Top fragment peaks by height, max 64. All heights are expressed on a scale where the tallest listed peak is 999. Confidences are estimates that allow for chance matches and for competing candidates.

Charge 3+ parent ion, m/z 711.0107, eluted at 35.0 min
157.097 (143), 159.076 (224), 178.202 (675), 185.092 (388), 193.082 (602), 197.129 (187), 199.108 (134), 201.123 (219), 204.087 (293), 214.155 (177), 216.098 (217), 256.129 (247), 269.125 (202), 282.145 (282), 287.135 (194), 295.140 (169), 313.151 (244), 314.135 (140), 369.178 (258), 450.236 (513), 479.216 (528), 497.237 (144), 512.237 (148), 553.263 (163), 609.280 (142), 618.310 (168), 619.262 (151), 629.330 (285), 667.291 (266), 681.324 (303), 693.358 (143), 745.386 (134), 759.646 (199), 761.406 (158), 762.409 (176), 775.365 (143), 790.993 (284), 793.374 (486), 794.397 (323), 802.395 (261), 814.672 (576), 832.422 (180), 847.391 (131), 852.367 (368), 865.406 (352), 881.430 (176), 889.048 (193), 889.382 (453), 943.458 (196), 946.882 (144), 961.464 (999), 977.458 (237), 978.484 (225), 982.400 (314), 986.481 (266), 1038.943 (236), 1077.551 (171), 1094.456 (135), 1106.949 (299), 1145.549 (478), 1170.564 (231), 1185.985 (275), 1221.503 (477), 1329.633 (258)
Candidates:
1) PAPPSPPTSEPSPSPSPSQISS: 90%
Mods: none
Elemental formula: C92H143N23O35
Calculated monoisotopic mass: 2130.0117 Da
Bonds covered: 8 of 21
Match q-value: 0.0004
Source protein: Uncharacterized protein (LOC112278943, A0A2K1L338)
Organism: Physcomitrium patens
Residues the ladder does not order: P1-S5, P6-T8, P11-S12, P13-S14, P15-S16, P17-I20
Annotated peaks:
y2: 193.082
internal PPS: 282.145
internal PSQ-H2O: 295.140
internal PSQ: 313.151
internal SEP: 314.135
internal PSPS: 369.178
b5: 450.236
internal PSPSQ: 497.237
internal PPTSE: 512.237
internal PSPSPS: 553.263
y6: 618.310
b8: 745.386
y8: 802.395
b9: 832.422
b10-H2O: 943.458
b10: 961.464
y10: 986.481
b12: 1145.549
y12: 1170.564
b14: 1329.633

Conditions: The sample was taken from Physcomitrium patens. Sample details: material: gametophore; extract: endogenous peptides. The peptides were measured without protease digestion. Instrument used: Q Exactive HF. Fragmentation used: HCD.